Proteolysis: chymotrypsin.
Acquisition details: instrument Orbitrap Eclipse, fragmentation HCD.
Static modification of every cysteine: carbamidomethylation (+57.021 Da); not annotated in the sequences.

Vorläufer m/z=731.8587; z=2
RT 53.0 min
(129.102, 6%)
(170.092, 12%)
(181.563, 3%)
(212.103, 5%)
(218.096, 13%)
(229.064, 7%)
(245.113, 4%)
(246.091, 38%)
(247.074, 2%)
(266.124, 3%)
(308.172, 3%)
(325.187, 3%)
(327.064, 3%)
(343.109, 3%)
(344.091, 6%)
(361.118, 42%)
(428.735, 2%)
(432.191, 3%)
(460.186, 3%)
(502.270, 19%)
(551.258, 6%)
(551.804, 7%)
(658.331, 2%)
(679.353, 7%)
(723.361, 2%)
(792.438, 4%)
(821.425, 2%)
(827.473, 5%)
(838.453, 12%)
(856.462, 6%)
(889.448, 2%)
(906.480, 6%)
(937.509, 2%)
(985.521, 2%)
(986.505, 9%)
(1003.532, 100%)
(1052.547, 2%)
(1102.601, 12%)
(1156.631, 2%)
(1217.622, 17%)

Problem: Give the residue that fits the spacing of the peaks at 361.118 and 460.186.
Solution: The distance between the peaks is 99.068, which fits the residue mass of valine (V), 99.068.

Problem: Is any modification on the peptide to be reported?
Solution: None.

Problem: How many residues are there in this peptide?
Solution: 12 residues in total.

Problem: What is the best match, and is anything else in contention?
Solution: NMDVPNIKRNDF
Confidence in the match: almost certain

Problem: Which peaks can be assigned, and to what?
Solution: 551.258 = y4, 679.353 = y5, 792.438 = y6, 906.480 = y7, 1003.532 = y8, 502.270 = y8++, 1102.601 = y9, 551.804 = y9++, 1217.622 = y10, 246.091 = b2, 361.118 = b3, 460.186 = b4, 889.448 = y7-NH3, 985.521 = y8-H2O, 986.505 = y8-NH3, 229.064 = b2-NH3, 343.109 = b3-H2O, 344.091 = b3-NH3, 218.096 = a2, 432.191 = a4, 212.103 = internal PN, 247.074 = internal MD, 325.187 = internal PNI

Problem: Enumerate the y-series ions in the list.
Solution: y4, y5, y6, y7, y8, y9 and y10.

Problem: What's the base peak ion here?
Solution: The signal at m/z 1003.532 is annotated y8: the last 8 residues (PNIKRNDF), charge 1+.

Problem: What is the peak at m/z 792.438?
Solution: The annotation at m/z 792.438 is y6, which stands for the last 6 residues (IKRNDF), charge 1+.